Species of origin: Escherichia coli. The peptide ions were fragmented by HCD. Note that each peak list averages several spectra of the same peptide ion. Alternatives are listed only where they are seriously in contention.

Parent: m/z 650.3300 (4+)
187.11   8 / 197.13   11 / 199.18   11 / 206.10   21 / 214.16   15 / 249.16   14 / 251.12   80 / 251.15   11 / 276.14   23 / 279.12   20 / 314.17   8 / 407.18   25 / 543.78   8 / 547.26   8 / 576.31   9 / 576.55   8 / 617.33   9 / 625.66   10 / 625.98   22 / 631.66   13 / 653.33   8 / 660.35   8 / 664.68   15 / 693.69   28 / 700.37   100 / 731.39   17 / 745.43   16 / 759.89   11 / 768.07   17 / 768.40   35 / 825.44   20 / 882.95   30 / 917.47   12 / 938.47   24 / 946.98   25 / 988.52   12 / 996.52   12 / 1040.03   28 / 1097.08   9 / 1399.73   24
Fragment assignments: y13 2+ (700.37) | a2 (251.12) | y16 2+ (882.95) | y19 2+ (1040.03) | y19 3+ (693.69) | y17 2+ (946.98) | b3 (407.18) | y17-NH3 2+ (938.47) | y13 (1399.73) | int. FQ (276.14) | y15 2+ (825.44) | b2 (279.12) | y20 3+ (731.39) | y6 (745.43) | y18 3+ (664.68) | y17 3+ (631.66) | y9 (988.52) | y18 2+ (996.52) | y8 (917.47) | int. IH (251.15) | y14-H2O 2+ (759.89) | y5 (617.33) | int. EAI (314.17) | int. SV (187.11)
Sequences that fit:
#1 MFQLSVQDIHPGEKAGDKEEAIR (prob. 0.99)
Formula: C112H180N32O37S; Intensity explained: 72%; Cleavages seen: 12 of 22; Order not fixed by the main ion series: M1-F2, I9-H10, P11-K14, G16-D17, E19-R23